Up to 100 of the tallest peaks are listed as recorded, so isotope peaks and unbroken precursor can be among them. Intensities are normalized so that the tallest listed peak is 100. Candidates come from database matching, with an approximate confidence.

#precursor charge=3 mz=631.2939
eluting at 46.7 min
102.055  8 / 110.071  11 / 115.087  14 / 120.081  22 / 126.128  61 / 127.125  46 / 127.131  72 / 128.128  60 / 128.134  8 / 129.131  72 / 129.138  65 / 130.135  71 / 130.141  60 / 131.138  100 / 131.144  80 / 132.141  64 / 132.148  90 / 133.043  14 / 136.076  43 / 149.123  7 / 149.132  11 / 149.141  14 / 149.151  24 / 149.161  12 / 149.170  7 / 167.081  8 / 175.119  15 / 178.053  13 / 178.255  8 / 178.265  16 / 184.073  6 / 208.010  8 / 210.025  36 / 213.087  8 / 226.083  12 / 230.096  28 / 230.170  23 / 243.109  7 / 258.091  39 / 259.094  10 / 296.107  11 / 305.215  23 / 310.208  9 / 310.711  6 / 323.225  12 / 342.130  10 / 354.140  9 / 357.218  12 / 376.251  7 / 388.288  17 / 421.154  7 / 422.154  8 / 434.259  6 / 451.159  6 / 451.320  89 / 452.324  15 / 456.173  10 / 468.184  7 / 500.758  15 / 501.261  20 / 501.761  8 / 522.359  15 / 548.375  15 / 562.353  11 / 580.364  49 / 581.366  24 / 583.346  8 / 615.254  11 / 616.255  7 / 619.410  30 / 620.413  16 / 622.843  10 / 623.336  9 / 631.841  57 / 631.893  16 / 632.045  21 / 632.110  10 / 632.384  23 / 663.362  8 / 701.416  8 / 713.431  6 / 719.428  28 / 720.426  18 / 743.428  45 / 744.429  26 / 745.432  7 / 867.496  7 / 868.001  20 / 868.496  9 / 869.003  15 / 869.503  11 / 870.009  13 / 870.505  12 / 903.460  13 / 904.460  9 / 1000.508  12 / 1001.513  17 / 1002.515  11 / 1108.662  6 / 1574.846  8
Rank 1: ENQNFC[+57.0215]VPC[+57.0215]YEK[+304.2071]
Chance of being right: 0.99
Modified residues: carbamidomethylation on C6, carbamidomethylation on C9 and a TMTpro tag on K12
Monoisotopic mass: 1890.8565 Da
Matched intensity: 60%
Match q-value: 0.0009
Protein: Four and a half LIM domains protein 2 (Fhl2, O70433)
Organism: Mus musculus
Precursor neutral mass: 1890.860 Da
Assigned peaks: tag reporter = 131.14, tag reporter = 132.15, y1 = 451.32, tag reporter = 131.14, tag reporter = 129.13, tag reporter = 127.13, tag reporter = 130.14, tag reporter = 129.14, tag reporter = 132.14, tag reporter = 126.13, tag reporter = 130.14, tag reporter = 128.13, y2 = 580.36, tag reporter = 127.13, y3 = 743.43, imm Y = 136.08, y3 isotope = 744.43, y2 isotope = 581.37, intact tag = 305.22, imm F = 120.08, y1 isotope = 452.32, y5^2 = 500.76, imm C(cam) = 133.04, y4 = 903.46, y5 = 1000.51, b2-H2O = 226.08, b5-H2O = 615.25, y2-H2O = 562.35, b3-H2O = 354.14, y4 isotope = 904.46, tag reporter = 128.13, a1 = 102.06, b5-H2O isotope = 616.26, b4-H2O = 468.18, y3 2nd isotope = 745.43, internal PC[+57.0215]Y = 421.15

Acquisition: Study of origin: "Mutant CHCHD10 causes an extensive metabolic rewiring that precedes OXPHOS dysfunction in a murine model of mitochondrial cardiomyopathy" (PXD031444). The biological source of the sample is Mus musculus. Enzyme: trypsin. Instrument = Orbitrap Fusion Lumos; fragmentation = HCD.